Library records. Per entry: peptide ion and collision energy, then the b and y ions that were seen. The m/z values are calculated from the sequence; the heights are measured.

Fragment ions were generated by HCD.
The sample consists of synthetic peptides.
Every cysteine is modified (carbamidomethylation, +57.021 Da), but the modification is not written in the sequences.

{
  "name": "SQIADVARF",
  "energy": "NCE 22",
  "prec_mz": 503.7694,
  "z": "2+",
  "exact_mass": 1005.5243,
  "mz_array": [166.086, 216.098, 322.187, 329.182, 393.224, 396.224, 400.219, 421.230, 460.253, 492.293, 515.246, 607.320, 614.314, 678.357, 791.441, 841.453],
  "intensity_array": [11, 100, 3, 27, 12, 5, 7, 8, 3, 10, 3, 26, 2, 81, 97, 2],
  "annotation": ["y1+", "b2+", "y2+", "b3+", "y3+", "y7++", "b4+", "b8++", "y8++", "y4+", "b5+", "y5+", "b6+", "y6+", "y7+", "b8+"]
}

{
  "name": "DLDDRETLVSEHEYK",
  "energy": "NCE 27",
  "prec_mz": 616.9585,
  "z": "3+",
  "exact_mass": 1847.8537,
  "mz_array": [147.113, 229.118, 288.642, 310.176, 396.680, 423.185, 439.219, 446.214, 479.727, 502.756, 553.280, 572.778, 576.278, 615.273, 695.852, 705.320, 705.828, 753.365, 770.350, 792.352, 810.879, 845.364, 851.881, 867.421, 891.421, 958.448, 1004.505, 1057.516, 1273.591],
  "intensity_array": [25, 19, 5, 27, 17, 7, 7, 25, 7, 3, 3, 3, 13, 3, 7, 15, 7, 15, 30, 100, 86, 39, 10, 3, 40, 60, 9, 13, 5],
  "annotation": ["y1+", "b2+", "y4++", "y2+", "y6++", "b7++", "y3+", "y7++", "b8++", "y8++", "y9++", "b10++", "y4+", "b5+", "y11++", "y5+", "b12++", "y12++", "b13++", "y6+", "y13++", "b7+", "b14++", "y14++", "y7+", "b8+", "y8+", "b9+", "b11+"]
}

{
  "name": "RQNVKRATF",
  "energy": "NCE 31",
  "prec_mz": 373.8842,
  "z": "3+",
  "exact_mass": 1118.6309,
  "mz_array": [166.086, 267.134, 285.167, 361.221, 391.741, 399.210, 427.259, 477.783, 494.272, 498.278, 622.367, 626.373, 721.436, 835.478],
  "intensity_array": [40, 3, 36, 5, 22, 100, 3, 9, 31, 11, 68, 7, 9, 4],
  "annotation": ["y1+", "y2+", "b2+", "y6++", "b6++", "b3+", "b7++", "b8++", "y4+", "b4+", "y5+", "b5+", "y6+", "y7+"]
}

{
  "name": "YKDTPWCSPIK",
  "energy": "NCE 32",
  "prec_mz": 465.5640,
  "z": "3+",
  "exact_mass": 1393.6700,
  "mz_array": [147.113, 179.128, 222.644, 254.624, 260.197, 292.166, 302.660, 303.150, 357.250, 396.190, 407.193, 444.226, 444.282, 476.205, 508.240, 519.721, 604.312, 616.311, 790.392, 887.444, 988.492, 1038.435, 1103.519],
  "intensity_array": [35, 2, 2, 1, 11, 10, 5, 3, 56, 7, 4, 8, 49, 2, 20, 1, 100, 5, 24, 5, 1, 1, 1],
  "annotation": ["y1+", "y3++", "y4++", "b4++", "y2+", "b2+", "y5++", "b5++", "y3+", "b6++", "b3+", "y7++", "y4+", "b7++", "b4+", "b8++", "y5+", "y10++", "y6+", "y7+", "y8+", "b8+", "y9+"]
}

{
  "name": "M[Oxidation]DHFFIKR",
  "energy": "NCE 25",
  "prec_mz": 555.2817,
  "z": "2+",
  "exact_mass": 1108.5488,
  "mz_array": [175.119, 263.070, 303.214, 400.129, 416.298, 424.250, 481.764, 547.197, 563.366, 694.265, 710.435, 807.349, 847.494, 935.444, 962.521],
  "intensity_array": [33, 4, 5, 11, 5, 100, 4, 6, 21, 8, 23, 11, 10, 9, 4],
  "annotation": ["y1+", "b2+", "y2+", "b3+", "y3+", "y6++", "y7++", "b4+", "y4+", "b5+", "y5+", "b6+", "y6+", "b7+", "y7+"]
}

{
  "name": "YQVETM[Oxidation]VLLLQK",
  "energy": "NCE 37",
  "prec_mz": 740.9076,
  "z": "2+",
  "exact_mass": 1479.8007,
  "mz_array": [147.113, 275.171, 292.129, 388.255, 391.198, 501.340, 614.424, 713.492, 961.575, 1090.618, 1093.560],
  "intensity_array": [18, 20, 100, 26, 6, 24, 12, 6, 5, 5, 24],
  "annotation": ["y1+", "y2+", "b2+", "y3+", "b3+", "y4+", "y5+", "y6+", "y8+", "y9+", "b9+"]
}

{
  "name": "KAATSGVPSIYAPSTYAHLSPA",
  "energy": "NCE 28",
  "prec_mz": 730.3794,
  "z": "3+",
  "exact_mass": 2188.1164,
  "mz_array": [187.108, 274.140, 400.219, 456.761, 459.256, 522.261, 524.283, 538.293, 557.780, 573.811, 595.320, 615.346, 758.383, 799.431, 859.431, 901.957, 912.515, 946.463, 958.499, 1002.015, 1043.516, 1075.578, 1114.553, 1146.615, 1277.616],
  "intensity_array": [100, 10, 3, 10, 3, 69, 21, 17, 11, 7, 7, 50, 4, 28, 8, 9, 89, 14, 7, 42, 88, 18, 14, 29, 5],
  "annotation": ["y2+", "y3+", "b9++", "b10++", "b5+", "y10++", "y5+", "b11++", "y11++", "b12++", "y6+", "b7+", "y7+", "b9+", "y8+", "b18++", "b10+", "y9+", "b19++", "b20++", "y10+", "b11+", "y11+", "b12+", "y12+"]
}

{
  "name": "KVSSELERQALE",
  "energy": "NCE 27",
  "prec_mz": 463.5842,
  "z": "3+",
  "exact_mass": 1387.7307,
  "mz_array": [148.060, 261.145, 529.285, 531.277, 564.804, 621.346, 745.384],
  "intensity_array": [100, 12, 28, 8, 92, 59, 5],
  "annotation": ["y1+", "y2+", "b9++", "b5+", "b10++", "b11++", "y6+"]
}

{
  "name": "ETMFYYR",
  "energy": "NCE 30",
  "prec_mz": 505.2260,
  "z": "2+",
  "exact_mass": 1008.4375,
  "mz_array": [175.119, 231.098, 324.661, 338.182, 362.138, 390.181, 501.246, 648.314, 779.354, 880.402],
  "intensity_array": [17, 10, 3, 38, 1, 2, 89, 100, 53, 6],
  "annotation": ["y1+", "b2+", "y4++", "y2+", "b3+", "y5++", "y3+", "y4+", "y5+", "y6+"]
}